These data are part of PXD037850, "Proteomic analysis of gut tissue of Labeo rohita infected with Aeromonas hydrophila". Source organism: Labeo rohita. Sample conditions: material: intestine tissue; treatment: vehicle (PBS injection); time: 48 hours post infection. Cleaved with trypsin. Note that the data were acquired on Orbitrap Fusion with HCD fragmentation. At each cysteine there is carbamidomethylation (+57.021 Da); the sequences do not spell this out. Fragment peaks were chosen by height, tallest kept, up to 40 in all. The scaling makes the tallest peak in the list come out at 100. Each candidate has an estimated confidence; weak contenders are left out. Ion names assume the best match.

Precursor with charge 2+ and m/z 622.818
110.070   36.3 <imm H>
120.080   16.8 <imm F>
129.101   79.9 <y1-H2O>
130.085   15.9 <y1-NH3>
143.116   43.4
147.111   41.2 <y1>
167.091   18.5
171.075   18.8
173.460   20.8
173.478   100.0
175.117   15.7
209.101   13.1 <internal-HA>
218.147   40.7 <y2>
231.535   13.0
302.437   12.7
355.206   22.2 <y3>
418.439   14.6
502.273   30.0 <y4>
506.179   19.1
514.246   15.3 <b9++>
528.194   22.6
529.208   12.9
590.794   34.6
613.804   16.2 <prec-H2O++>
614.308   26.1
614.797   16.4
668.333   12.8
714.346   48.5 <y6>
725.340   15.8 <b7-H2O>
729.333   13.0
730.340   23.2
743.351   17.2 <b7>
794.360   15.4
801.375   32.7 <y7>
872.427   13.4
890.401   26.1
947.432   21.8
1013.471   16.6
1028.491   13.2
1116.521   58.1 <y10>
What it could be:
1. KSDLSPDFHAK: firm, 99%
PTMs: none
Chemical formula: C55H85N15O18
Cleavages seen: 7 of 10
Neutral mass: 1243.621 Da
Peptide ends: one end was not made by the enzyme